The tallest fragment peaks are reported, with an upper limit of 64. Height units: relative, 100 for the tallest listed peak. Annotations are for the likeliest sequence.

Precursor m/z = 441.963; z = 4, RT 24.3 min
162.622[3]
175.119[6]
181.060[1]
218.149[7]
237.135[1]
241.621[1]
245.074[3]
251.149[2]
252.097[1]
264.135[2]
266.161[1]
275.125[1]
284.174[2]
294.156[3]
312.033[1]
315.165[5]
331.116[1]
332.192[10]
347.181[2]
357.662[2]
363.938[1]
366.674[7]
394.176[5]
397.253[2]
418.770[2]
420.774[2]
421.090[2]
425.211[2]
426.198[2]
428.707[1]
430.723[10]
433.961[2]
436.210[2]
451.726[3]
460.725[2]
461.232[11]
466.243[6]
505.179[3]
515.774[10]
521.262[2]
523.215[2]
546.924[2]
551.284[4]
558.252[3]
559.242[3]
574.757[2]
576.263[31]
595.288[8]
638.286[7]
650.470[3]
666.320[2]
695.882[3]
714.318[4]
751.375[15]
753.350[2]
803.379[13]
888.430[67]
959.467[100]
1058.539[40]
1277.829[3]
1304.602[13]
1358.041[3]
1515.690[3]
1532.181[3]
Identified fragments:
| m/z | ion |
|---|---|
| 959.467 | b9 |
| 888.430 | b8 |
| 1058.539 | b10 |
| 576.263 | y5 |
| 751.375 | b7 |
| 1304.602 | b12 |
| 461.232 | y4 |
| 332.192 | y3 |
| 595.288 | b11^2 |
| 638.286 | b6 |
| 218.149 | y2 |
| 315.165 | y3-NH3 |
| 245.074 | int(DE) |
| 558.252 | y5-H2O |
| 294.156 | b3 |
| 251.149 | int(IH) |
| 521.262 | b10-NH3^2 |
| 436.210 | b8-NH3^2 |
| 266.161 | a3 |
| 237.135 | int(VH) |
Proposed sequence: GVHDTQIHAVMDENAK - confident, 99%
Modifications: none
Explained intensity: 70%
Observed mass: 1763.823 Da
Residues the ladder does not order: G1-H3, D4-Q6, A15-K16

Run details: Organism: Carassius carassius. Proteins were subjected to digestion with trypsin. Mass spectrometer: Q Exactive.